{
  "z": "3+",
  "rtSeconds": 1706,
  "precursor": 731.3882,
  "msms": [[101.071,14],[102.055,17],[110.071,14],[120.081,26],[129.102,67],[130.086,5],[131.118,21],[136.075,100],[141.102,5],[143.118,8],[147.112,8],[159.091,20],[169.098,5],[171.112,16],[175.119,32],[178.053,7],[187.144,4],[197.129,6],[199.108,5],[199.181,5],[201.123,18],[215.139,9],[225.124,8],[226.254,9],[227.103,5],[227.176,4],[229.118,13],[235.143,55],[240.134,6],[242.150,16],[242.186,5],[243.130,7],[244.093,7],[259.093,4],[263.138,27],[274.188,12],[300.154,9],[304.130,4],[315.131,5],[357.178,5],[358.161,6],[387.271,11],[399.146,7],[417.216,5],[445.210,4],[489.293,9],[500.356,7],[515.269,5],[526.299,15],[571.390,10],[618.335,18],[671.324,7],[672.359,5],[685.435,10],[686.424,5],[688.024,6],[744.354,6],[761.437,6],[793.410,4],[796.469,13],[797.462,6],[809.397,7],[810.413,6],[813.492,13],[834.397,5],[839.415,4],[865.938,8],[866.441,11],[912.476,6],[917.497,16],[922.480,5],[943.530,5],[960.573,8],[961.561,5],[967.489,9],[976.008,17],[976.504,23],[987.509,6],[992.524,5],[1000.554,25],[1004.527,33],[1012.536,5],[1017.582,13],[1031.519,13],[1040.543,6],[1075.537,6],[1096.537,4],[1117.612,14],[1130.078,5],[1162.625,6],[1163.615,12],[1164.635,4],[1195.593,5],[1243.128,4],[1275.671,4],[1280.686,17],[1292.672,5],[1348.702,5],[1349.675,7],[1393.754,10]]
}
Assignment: IQDAQDKLYLSWLEWKR
Estimated confidence: confident, 99%
Elemental formula: C102H154N26O28
Intensity explained: 37%
Bonds covered: 11 of 16
Explained peaks: 101.071 Q immonium; 102.055 E immonium; 136.075 Y immonium; 159.091 W immonium; 175.119 y1+; 225.124 b2-NH3+; 242.150 b2+; 315.131 int. QDA; 357.178 b3+; 489.293 y3+; 618.335 y4+; 761.437 y11++; 912.476 b8+; 917.497 y6+; 967.489 y15-NH3++; 976.008 y15++; 976.504 y15++ iso1; 987.509 y7-NH3+; 1004.527 y7+; 1031.519 y16-NH3++; 1075.537 b9+; 1117.612 y8+; 1275.671 b11+; 1280.686 y9+; 1393.754 y10+

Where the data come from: Proteins were cut into peptides with trypsin. Data were collected on Orbitrap Exploris 480.